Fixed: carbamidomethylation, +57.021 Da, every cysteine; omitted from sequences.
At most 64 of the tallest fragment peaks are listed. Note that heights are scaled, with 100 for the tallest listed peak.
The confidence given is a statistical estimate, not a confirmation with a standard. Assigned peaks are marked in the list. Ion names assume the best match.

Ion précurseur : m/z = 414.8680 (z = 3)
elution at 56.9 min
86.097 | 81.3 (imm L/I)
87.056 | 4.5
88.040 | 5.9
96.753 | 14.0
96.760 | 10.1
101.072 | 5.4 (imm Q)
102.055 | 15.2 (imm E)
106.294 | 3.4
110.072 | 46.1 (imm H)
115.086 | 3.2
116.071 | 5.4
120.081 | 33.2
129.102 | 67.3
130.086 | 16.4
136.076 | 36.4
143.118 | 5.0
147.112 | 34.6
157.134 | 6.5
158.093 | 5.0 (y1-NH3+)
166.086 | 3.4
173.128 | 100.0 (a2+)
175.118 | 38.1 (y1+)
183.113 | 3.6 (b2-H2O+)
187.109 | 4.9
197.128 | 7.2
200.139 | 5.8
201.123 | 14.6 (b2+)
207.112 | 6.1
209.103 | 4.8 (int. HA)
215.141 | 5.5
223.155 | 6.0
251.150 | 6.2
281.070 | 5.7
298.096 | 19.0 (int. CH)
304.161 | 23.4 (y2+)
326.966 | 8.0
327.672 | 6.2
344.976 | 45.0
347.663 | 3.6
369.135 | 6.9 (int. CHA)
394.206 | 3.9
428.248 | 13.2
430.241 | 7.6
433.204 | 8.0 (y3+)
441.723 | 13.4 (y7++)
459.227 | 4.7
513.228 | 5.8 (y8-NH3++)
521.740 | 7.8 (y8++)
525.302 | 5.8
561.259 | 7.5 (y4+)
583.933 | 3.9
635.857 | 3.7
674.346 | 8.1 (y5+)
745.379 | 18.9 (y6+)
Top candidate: SLCHALQEER (confidence 99%)
Mods: only the fixed ones | Calculated monoisotopic mass: 1241.5823 Da | Precursor mass error: -0.1 ppm | Intensity explained: 52% | Bonds covered: 8 of 9 | Neutral mass: 1241.582 Da

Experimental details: Species: Trichoplax sp. H2. Metaproteomics of whole Trichoplax H2 animals hosting two intracellular bacterial symbionts. Pooled samples of 10 or 30 individuals were analysed to characterise symbiont physiology. No experimental contrast between conditions is designed. The sample: material: whole animals. Protease: trypsin. Instrument: Q Exactive; fragmentation: HCD.